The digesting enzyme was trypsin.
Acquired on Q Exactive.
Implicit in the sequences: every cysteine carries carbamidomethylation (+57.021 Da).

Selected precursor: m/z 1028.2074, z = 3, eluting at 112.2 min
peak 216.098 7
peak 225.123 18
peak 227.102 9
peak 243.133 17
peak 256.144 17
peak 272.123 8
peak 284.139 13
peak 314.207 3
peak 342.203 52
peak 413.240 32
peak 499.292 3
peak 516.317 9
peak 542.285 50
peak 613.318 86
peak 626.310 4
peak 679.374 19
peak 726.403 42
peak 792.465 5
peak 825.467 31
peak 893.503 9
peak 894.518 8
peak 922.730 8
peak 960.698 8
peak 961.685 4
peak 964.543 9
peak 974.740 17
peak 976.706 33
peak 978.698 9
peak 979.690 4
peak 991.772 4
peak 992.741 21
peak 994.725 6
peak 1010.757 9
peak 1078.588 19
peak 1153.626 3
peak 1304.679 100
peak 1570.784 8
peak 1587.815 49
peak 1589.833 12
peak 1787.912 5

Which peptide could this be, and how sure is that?
[Acetyl]-SLVAEALVSQIAAAEPWPENATLYQQLK 0.99

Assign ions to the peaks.
y(4) (516.317), y(5) +Y (679.374), y(6) +L (792.465), y(7) +T (893.503), y(8) +A (964.543), y(9) +N (1078.588), y(11) +PE (1304.679), y(13) +PW (1587.815), y(15) +AE (1787.912), b(2) +[Acetyl]-SL (243.133), b(3) +V (342.203), b(4) +A (413.240), b(5) +E (542.285), b(6) +A (613.318), b(7) +L (726.403), b(8) +V (825.467), b(11) +SQI (1153.626), y(4)-NH3 (499.292), y(13)-NH3 (1570.784), b(2)-H2O (225.123), a(3) (314.207), int. SQ (216.098), int. EP (227.102), int. PW-CO (256.144), int. AEA (272.123), int. PW (284.139), int. PENATL (626.310)

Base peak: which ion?
m/z 1304.679 is identified as y(11), representing the last 11 residues (PENATLYQQLK), charge 1+.

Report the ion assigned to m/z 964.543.
Peak m/z 964.543 -> y(8): the last 8 residues (ATLYQQLK), charge 1+.

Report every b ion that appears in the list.
b2, b3, b4, b5, b6, b7, b8 and b11.